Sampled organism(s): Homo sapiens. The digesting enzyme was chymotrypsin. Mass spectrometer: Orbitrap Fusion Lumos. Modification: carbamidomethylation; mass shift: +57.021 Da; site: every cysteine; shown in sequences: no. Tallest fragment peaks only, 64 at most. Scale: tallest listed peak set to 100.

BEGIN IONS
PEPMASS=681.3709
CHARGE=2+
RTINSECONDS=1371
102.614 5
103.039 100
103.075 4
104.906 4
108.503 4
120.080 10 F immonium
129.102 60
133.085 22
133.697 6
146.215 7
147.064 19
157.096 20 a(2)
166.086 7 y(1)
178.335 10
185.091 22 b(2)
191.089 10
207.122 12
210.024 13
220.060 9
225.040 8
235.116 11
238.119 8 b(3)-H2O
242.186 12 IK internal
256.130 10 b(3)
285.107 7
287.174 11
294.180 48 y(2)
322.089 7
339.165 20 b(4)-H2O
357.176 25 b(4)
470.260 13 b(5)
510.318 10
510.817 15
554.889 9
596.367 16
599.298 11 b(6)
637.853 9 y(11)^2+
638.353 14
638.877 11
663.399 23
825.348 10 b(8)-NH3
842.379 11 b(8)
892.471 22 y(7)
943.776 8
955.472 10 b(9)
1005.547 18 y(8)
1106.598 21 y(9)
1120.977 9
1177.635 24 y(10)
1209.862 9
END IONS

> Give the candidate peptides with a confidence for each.
- SPATIENELIKF (0.99)

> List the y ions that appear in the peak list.
y1, y2, y7, y8, y9, y10 and y11.

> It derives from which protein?
Mesencephalic astrocyte-derived neurotrophic factor (MANF, P55145), residues 52 to 63.